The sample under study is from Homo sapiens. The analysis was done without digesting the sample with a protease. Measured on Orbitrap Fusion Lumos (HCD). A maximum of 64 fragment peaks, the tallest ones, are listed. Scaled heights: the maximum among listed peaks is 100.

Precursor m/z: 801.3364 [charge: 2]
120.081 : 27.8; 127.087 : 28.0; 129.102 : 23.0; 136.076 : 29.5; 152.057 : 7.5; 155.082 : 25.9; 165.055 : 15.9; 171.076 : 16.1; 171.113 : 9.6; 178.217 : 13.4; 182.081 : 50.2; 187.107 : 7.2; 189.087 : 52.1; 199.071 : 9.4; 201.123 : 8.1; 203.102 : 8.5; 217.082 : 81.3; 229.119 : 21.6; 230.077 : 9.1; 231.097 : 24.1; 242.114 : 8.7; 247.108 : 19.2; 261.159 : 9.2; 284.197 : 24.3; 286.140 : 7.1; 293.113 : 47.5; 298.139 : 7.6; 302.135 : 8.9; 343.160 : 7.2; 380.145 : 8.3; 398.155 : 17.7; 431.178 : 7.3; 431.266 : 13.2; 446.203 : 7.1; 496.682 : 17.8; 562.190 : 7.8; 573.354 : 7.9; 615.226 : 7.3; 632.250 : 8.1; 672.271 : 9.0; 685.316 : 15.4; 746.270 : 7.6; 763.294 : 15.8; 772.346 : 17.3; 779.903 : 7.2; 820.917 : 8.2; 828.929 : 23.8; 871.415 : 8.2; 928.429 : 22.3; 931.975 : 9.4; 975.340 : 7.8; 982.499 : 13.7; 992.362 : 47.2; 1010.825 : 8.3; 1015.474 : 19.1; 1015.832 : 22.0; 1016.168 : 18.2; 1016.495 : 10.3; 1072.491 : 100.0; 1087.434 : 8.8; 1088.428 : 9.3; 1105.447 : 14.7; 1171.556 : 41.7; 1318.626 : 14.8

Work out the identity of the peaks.
immonium Y at 136.076 | y1 at 182.081 | a2 at 203.102 | b2 at 231.097 | y2-H2O at 293.113 | b3 at 302.135 | internal-NDL at 343.160 | y3-H2O at 380.145 | y3 at 398.155 | b4 at 431.178 | b6-NH3 at 615.226 | b6 at 632.250 | b7-NH3 at 746.270 | b7 at 763.294 | b9-NH3 at 975.340 | b9 at 992.362 | b10-H2O at 1087.434 | b10-NH3 at 1088.428 | b10 at 1105.447

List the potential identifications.
TEAESNMNDLVSEY
ID confidence: 99%

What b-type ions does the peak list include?
b2, b3, b4, b6, b7, b9 and b10.

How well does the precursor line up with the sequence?
The calculated m/z equals 801.3354; accordingly, the error equals +1.2 ppm.

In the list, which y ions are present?
y1 and y3.

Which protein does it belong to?
Tubulin beta-3 chain (TUBB3, Q13509), residues 409 to 422 (other genes whose proteins hold it: 8).